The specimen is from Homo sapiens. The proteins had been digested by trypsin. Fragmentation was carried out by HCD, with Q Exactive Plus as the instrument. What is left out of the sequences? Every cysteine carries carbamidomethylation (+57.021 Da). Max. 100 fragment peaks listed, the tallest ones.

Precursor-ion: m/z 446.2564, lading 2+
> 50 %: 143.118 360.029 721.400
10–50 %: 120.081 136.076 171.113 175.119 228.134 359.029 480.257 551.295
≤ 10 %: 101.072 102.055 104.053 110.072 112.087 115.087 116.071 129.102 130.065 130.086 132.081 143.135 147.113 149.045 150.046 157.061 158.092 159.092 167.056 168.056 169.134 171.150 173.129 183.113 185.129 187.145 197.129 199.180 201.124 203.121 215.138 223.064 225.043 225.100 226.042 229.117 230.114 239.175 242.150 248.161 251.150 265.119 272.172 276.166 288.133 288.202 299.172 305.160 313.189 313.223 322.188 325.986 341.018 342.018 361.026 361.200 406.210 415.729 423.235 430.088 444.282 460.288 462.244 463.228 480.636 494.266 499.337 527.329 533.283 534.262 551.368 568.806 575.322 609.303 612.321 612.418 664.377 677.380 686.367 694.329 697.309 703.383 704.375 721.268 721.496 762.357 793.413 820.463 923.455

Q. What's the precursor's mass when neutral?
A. 890.498 Da, obtained as 2 × (m/z − 1.00728).

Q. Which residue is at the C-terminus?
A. Residue: arginine (R).

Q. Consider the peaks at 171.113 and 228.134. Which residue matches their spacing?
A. The match is glycine (G): gap 57.021, residue mass 57.021.

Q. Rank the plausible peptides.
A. AVGLAGTFR, 99%

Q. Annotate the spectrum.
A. 112.087 is Imm-R-NH3; 120.081 is Imm-F; 143.118 is a2; 158.092 is y1-NH3; 171.113 is b2; 175.119 is y1; 185.129 is int LA; 228.134 is b3; 230.114 is int AGT; 242.150 is int GLA; 299.172 is int GLAG; 305.160 is y2-NH3; 322.188 is y2; 361.200 is y7 2+; 406.210 is y3-NH3; 423.235 is y3; 462.244 is y4-H2O; 463.228 is y4-NH3; 480.257 is y4; 533.283 is y5-H2O; 534.262 is y5-NH3; 551.295 is y5; 664.377 is y6; 703.383 is y7-H2O; 704.375 is y7-NH3; 721.400 is y7; 820.463 is y8